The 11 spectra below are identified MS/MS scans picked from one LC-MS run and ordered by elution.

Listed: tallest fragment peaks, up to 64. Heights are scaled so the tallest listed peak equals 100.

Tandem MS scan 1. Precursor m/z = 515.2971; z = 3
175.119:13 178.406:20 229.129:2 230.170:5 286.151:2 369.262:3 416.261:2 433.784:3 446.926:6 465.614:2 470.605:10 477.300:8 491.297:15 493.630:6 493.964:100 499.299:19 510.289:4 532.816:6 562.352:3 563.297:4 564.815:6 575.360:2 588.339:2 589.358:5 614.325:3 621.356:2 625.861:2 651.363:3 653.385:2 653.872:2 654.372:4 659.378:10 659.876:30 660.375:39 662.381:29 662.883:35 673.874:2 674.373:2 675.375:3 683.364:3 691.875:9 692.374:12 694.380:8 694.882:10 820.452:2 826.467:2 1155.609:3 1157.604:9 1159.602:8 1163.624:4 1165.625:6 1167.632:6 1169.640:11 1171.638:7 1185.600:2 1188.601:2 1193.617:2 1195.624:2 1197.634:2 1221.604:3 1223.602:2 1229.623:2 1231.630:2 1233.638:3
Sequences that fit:
* [TMTpro]-K[TMTpro]EDM[Oxidation]LQR 0.90
Cleavages seen: 6 of 6 | Taxon: Homo sapiens
What each peak is: 175.119: y1 | 416.261: y3 | 563.297: y4 | 369.262: b1++ | 433.784: b2++ | 491.297: b3++ | 564.815: b4++ | 621.356: b5++ | 286.151: y2-NH3 | 499.299: y4-CH4SO | 614.325: y5-CH4SO | 493.964: p-CH4SO+++

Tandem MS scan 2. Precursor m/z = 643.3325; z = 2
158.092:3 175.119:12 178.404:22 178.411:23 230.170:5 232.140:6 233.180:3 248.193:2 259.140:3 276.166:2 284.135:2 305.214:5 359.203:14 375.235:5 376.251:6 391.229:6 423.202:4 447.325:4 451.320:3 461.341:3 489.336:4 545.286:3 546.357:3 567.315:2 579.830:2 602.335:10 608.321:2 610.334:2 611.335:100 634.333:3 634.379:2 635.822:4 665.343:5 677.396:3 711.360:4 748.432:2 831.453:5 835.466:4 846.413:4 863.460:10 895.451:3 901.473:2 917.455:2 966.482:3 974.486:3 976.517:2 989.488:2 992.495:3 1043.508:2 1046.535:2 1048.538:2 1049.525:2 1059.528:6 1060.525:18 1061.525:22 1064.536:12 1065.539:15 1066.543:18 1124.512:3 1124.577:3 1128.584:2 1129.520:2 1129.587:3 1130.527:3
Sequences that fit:
* [TMTpro]-AIGMADM[Oxidation]TR 0.90
Cleavages seen: 8 of 8
What each peak is: 175.119: y1 | 276.166: y2 | 423.202: y3 | 376.251: b1 | 489.336: b2 | 546.357: b3 | 677.396: b4 | 748.432: b5 | 863.460: b6 | 158.092: y1-NH3 | 259.140: y2-NH3 | 359.203: y3-CH4SO | 846.413: y8-CH4SO | 461.341: a2 | 835.466: a6 | 611.335: p-CH4SO++ | 305.214: whole tag

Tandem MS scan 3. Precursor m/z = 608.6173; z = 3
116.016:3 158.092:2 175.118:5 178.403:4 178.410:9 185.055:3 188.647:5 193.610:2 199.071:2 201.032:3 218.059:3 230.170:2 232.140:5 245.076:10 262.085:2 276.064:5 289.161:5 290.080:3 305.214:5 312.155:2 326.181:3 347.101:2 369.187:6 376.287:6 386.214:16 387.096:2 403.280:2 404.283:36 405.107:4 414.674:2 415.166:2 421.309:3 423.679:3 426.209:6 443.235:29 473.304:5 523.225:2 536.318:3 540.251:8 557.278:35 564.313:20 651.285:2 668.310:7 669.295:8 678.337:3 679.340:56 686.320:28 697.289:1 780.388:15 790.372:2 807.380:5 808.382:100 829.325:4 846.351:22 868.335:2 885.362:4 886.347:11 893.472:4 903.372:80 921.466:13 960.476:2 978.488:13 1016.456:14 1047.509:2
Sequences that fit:
* [TMTpro]-VC[Carbamidomethyl]DELGC[Carbamidomethyl]ENGPGGR 0.99
Cleavages seen: 13 of 13 | Taxon: Homo sapiens
What each peak is: 175.118: y1 | 232.140: y2 | 289.161: y3 | 386.214: y4 | 193.610: y4++ | 443.235: y5 | 557.278: y6 | 686.320: y7 | 846.351: y8 | 423.679: y8++ | 903.372: y9 | 1016.456: y10 | 404.283: b1 | 564.313: b2 | 679.340: b3 | 808.382: b4 | 921.466: b5 | 978.488: b6 | 158.092: y1-NH3 | 369.187: y4-NH3 | 426.209: y5-NH3 | 540.251: y6-NH3 | 668.310: y7-H2O | 669.295: y7-NH3 | 829.325: y8-NH3 | 414.674: y8-H2O++ | 415.166: y8-NH3++ | 885.362: y9-H2O | 886.347: y9-NH3 | 790.372: b4-H2O | 960.476: b6-H2O | 376.287: a1 | 536.318: a2 | 780.388: a4 | 893.472: a5 | 218.059: internal-GC[Carbamidomethyl] | 245.076: internal-DE | 262.085: internal-C[Carbamidomethyl]E-CO | 276.064: internal-C[Carbamidomethyl]D | 290.080: internal-C[Carbamidomethyl]E | 347.101: internal-GC[Carbamidomethyl]E | 387.096: internal-C[Carbamidomethyl]DE-H2O | 405.107: internal-C[Carbamidomethyl]DE | 305.214: whole tag

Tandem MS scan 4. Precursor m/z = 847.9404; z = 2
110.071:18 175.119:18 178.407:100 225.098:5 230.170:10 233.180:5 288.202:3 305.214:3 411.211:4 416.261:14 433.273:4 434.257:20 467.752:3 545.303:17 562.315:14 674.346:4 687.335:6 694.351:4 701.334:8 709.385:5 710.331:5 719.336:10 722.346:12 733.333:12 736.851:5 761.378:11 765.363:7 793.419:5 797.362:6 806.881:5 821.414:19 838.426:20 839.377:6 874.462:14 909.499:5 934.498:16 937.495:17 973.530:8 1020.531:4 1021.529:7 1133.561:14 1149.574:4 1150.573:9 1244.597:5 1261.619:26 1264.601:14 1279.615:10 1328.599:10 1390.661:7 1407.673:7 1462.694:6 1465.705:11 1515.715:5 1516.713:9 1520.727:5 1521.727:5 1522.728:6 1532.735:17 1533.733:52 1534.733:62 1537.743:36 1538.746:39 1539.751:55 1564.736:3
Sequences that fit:
* [TMTpro]-EQC[Carbamidomethyl]VLSEEQIR 0.99
Cleavages seen: 10 of 10 | Taxon: Homo sapiens
What each peak is: 175.119: y1 | 288.202: y2 | 416.261: y3 | 545.303: y4 | 674.346: y5 | 761.378: y6 | 874.462: y7 | 973.530: y8 | 1133.561: y9 | 1261.619: y10 | 434.257: b1 | 562.315: b2 | 722.346: b3 | 821.414: b4 | 934.498: b5 | 1021.529: b6 | 1150.573: b7 | 1279.615: b8 | 1407.673: b9 | 1244.597: y10-NH3 | 694.351: a3 | 793.419: a4 | 305.214: whole tag

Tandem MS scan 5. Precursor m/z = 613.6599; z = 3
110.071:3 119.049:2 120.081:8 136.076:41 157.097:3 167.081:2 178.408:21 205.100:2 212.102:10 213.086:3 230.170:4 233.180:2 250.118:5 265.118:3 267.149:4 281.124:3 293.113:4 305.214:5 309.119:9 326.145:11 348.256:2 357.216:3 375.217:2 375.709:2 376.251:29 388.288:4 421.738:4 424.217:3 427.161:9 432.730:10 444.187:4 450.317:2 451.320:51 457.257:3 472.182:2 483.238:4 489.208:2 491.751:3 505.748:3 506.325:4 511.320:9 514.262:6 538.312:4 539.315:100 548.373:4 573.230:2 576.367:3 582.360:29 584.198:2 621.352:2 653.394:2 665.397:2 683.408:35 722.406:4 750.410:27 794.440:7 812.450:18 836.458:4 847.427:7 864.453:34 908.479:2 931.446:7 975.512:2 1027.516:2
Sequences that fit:
* [TMTpro]-AYPNNYETMK[TMTpro] 0.99
Cleavages seen: 8 of 9 | Taxon: Homo sapiens
What each peak is: 451.320: y1 | 582.360: y2 | 683.408: y3 | 812.450: y4 | 975.512: y5 | 376.251: b1 | 539.315: b2 | 750.410: b4 | 864.453: b5 | 1027.516: b6 | 665.397: y3-H2O | 794.440: y4-H2O | 847.427: b5-NH3 | 348.256: a1 | 511.320: a2 | 836.458: a5 | 212.102: internal-PN | 265.118: internal-YE-CO | 293.113: internal-YE | 326.145: internal-PNN | 489.208: internal-YPNN | 136.076: imm Y | 305.214: whole tag

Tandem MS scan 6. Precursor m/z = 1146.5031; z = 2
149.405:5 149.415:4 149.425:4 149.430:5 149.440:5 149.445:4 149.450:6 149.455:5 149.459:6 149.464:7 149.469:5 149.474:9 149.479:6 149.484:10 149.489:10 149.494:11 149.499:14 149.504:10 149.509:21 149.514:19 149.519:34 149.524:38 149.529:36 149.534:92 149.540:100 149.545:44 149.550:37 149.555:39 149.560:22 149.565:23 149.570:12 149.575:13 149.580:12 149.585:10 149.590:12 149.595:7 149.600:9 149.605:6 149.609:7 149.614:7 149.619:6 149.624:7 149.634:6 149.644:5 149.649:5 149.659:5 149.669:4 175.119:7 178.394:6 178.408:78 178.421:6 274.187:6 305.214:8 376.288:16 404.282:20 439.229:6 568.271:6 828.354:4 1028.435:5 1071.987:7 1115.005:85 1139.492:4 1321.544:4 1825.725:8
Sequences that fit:
* [TMTpro]-VM[Oxidation]EYEYEAEMEETYR 0.90
Cleavages seen: 6 of 14 | Taxon: Homo sapiens
What each peak is: 175.119: y1 | 439.229: y3 | 568.271: y4 | 828.354: y6 | 1028.435: y8 | 404.282: b1 | 376.288: a1 | 305.214: whole tag

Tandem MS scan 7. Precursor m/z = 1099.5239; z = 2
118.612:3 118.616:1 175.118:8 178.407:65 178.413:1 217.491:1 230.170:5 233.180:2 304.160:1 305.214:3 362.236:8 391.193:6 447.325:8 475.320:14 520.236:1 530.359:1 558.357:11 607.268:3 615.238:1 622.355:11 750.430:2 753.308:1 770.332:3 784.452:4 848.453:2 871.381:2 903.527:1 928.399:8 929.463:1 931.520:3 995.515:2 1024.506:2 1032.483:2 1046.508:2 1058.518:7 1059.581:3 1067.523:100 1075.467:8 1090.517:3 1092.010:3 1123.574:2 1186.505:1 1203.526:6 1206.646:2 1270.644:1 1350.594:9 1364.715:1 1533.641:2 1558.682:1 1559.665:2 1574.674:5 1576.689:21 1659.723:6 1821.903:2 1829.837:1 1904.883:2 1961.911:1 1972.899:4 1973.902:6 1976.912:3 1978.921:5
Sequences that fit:
* [TMTpro]-GLM[Oxidation]PEFQFGTYSESER 0.99
Cleavages seen: 14 of 15 | Taxon: Homo sapiens
What each peak is: 175.118: y1 | 304.160: y2 | 391.193: y3 | 520.236: y4 | 607.268: y5 | 770.332: y6 | 871.381: y7 | 928.399: y8 | 1075.467: y9 | 1203.526: y10 | 1350.594: y11 | 1576.689: y13 | 362.236: b1 | 475.320: b2 | 622.355: b3 | 848.453: b5 | 995.515: b6 | 1123.574: b7 | 1270.644: b8 | 753.308: y6-NH3 | 1186.505: y10-NH3 | 1558.682: y13-H2O | 1559.665: y13-NH3 | 1659.723: y14-CH4SO | 558.357: b3-CH4SO | 784.452: b5-CH4SO | 931.520: b6-CH4SO | 1059.581: b7-CH4SO | 1206.646: b8-CH4SO | 1364.715: b10-CH4SO | 447.325: a2 | 1067.523: p-CH4SO++ | 1090.517: p-H2O++ | 305.214: whole tag

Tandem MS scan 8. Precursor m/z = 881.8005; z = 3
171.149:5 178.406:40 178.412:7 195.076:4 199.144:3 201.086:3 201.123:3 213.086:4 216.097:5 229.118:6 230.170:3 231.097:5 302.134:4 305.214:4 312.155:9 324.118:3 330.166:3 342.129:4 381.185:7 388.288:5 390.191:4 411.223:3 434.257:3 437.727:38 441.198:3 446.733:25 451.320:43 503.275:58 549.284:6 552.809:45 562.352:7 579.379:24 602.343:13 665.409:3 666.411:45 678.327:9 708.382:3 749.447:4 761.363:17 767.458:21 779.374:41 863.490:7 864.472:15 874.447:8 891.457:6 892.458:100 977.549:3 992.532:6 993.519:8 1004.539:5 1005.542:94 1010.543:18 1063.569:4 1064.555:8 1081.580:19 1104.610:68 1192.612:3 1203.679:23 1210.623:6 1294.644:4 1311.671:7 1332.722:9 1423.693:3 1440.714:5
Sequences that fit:
* [TMTpro]-EDETLLVVETEAENTSQK[TMTpro] 0.99
Cleavages seen: 16 of 17 | Taxon: Homo sapiens
What each peak is: 451.320: y1 | 579.379: y2 | 666.411: y3 | 767.458: y4 | 1010.543: y6 | 1081.580: y7 | 1210.623: y8 | 1311.671: y9 | 1440.714: y10 | 434.257: b1 | 549.284: b2 | 678.327: b3 | 779.374: b4 | 892.458: b5 | 1005.542: b6 | 1104.610: b7 | 1203.679: b8 | 1332.722: b9 | 562.352: y2-NH3 | 749.447: y4-H2O | 863.490: y5-H2O | 864.472: y5-NH3 | 992.532: y6-H2O | 993.519: y6-NH3 | 1063.569: y7-H2O | 1064.555: y7-NH3 | 1192.612: y8-H2O | 1294.644: y9-NH3 | 1423.693: y10-NH3 | 761.363: b4-H2O | 874.447: b5-H2O | 977.549: a6 | 171.149: internal-VV-CO | 199.144: internal-VV | 201.086: internal-EA | 201.123: internal-VE-CO | 213.086: internal-ET-H2O | 216.097: internal-NT | 229.118: internal-VE | 231.097: internal-ET | 302.134: internal-TEA | 312.155: internal-VET-H2O | 330.166: internal-VET | 305.214: whole tag

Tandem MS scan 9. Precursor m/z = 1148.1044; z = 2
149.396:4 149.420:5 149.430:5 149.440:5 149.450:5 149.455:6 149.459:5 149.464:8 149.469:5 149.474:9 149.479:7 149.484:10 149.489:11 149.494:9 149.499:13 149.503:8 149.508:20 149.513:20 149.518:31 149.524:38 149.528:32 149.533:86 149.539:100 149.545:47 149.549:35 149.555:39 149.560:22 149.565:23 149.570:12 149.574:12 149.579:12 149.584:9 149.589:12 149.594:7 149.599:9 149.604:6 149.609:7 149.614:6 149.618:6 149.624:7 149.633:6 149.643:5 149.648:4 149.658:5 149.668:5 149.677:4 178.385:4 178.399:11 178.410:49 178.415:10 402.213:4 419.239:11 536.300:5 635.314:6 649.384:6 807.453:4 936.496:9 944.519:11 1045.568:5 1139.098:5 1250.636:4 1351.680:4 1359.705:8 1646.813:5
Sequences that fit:
* [TMTpro]-GSSLGTEWQTPVISEPFR 0.90
Cleavages seen: 8 of 17 | Taxon: Homo sapiens
What each peak is: 419.239: y3 | 635.314: y5 | 944.519: y8 | 1045.568: y9 | 1359.705: y11 | 1646.813: y14 | 536.300: b3 | 649.384: b4 | 807.453: b6 | 936.496: b7 | 1250.636: b9 | 1351.680: b10 | 402.213: y3-NH3 | 1139.098: p-H2O++

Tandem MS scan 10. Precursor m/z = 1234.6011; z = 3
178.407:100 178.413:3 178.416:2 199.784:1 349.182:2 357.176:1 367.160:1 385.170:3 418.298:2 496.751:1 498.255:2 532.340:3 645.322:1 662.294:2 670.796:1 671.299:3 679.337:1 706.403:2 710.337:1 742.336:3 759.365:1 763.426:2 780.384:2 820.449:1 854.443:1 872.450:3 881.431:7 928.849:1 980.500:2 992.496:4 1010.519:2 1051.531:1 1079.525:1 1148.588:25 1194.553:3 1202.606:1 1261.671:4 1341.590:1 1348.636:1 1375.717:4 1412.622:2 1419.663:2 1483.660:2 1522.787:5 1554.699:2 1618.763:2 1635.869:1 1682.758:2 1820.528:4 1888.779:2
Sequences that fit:
* [TMTpro]-LNSSGGGDSDM[Oxidation]AAAQPGTEIFNLPAVTTSGSVSSR 0.99
Cleavages seen: 24 of 34 | Taxon: Homo sapiens
What each peak is: 349.182: y3 | 679.337: y7 | 780.384: y8 | 881.431: y9 | 980.500: y10 | 1051.531: y11 | 1148.588: y12 | 1261.671: y13 | 1375.717: y14 | 1522.787: y15 | 1635.869: y16 | 1010.519: y20++ | 418.298: b1 | 532.340: b2 | 706.403: b4 | 763.426: b5 | 820.449: b6 | 992.496: b8 | 1079.525: b9 | 1194.553: b10 | 1341.590: b11 | 1412.622: b12 | 1483.660: b13 | 1554.699: b14 | 1682.758: b15 | 1348.636: b12-CH4SO | 1419.663: b13-CH4SO | 1618.763: b15-CH4SO | 385.170: internal-PGTE | 498.255: internal-PGTEI | 645.322: internal-PGTEIF

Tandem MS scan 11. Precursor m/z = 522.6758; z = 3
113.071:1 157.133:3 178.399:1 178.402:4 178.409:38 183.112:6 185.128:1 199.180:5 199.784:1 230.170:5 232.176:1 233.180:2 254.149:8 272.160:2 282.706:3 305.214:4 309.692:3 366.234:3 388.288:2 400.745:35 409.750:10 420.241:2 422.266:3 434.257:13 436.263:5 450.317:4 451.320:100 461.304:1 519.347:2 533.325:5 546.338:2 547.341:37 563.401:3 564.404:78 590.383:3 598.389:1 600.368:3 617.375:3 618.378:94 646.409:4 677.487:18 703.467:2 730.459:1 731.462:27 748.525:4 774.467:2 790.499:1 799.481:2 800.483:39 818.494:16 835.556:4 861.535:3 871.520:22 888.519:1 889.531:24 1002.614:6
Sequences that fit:
* [TMTpro]-ELALSALLK[TMTpro] 0.99
Cleavages seen: 8 of 8 | Taxon: Homo sapiens
What each peak is: 451.320: y1 | 564.404: y2 | 282.706: y2++ | 677.487: y3 | 748.525: y4 | 835.556: y5 | 434.257: b1 | 547.341: b2 | 618.378: b3 | 731.462: b4 | 818.494: b5 | 889.531: b6 | 1002.614: b7 | 600.368: b3-H2O | 800.483: b5-H2O | 871.520: b6-H2O | 519.347: a2 | 590.383: a3 | 703.467: a4 | 790.499: a5 | 861.535: a6 | 157.133: internal-LA-CO | 185.128: internal-LA | 254.149: internal-ALS-H2O | 272.160: internal-ALS | 305.214: whole tag

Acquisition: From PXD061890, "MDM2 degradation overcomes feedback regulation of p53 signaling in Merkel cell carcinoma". The sample comes from Homo sapiens. Digestion of the proteins employed trypsin. Fragmentation: HCD; instrument: Orbitrap Fusion Lumos.